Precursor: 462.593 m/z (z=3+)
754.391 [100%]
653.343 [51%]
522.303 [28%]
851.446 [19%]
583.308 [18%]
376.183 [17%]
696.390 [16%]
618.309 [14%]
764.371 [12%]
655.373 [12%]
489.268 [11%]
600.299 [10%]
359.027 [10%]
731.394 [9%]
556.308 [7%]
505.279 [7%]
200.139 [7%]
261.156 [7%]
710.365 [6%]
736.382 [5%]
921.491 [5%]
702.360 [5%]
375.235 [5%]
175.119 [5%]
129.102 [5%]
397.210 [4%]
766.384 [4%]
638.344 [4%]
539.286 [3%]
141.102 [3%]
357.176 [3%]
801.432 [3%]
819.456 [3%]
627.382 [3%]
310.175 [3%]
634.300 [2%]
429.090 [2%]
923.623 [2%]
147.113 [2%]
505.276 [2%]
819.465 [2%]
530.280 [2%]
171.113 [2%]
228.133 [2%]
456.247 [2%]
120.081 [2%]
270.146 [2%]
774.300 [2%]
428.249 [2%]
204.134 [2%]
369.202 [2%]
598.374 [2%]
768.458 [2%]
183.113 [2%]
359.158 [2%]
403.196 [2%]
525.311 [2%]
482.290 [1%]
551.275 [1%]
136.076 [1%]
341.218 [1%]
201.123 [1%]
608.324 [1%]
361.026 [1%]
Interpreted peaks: {"147.113": "y1 +K", "204.134": "y2 +G", "261.156": "y3 +G", "376.183": "y4 +N(deam)", "489.268": "y5 +L", "618.309": "y6 +E", "731.394": "y7 +I", "200.139": "b2 +AK", "428.249": "b4 +LD", "556.308": "b5 +Q", "655.373": "b6 +V", "768.458": "b7 +I", "129.102": "y1-H2O", "359.158": "y4-NH3", "600.299": "y6-H2O", "183.113": "b2-NH3", "539.286": "b5-NH3", "270.146": "b5-NH3++", "583.308": "b11-NH3++", "627.382": "a6", "341.218": "int QVI", "357.176": "int LDQ", "456.247": "int LDQV"}
Leading candidate: AKLDQVIELN(deam)GGK (0.99)
Mods: deamidation on N10 | Elemental formula: C60H104N16O21 | Calculated monoisotopic mass: 1384.7562 Da | Explained intensity: 30% | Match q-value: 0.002 | Order taken from the database: A1-K2, L3-D4

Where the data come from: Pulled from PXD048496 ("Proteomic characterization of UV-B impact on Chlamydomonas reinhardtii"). Sample species: Chlamydomonas reinhardtii. Sample conditions: material: cells, membrane-enriched pellet; treatment: UV-B; time: 16 h; medium: High Salt Medium. Digestion enzyme: trypsin. Mass spectrometer: Q Exactive HF.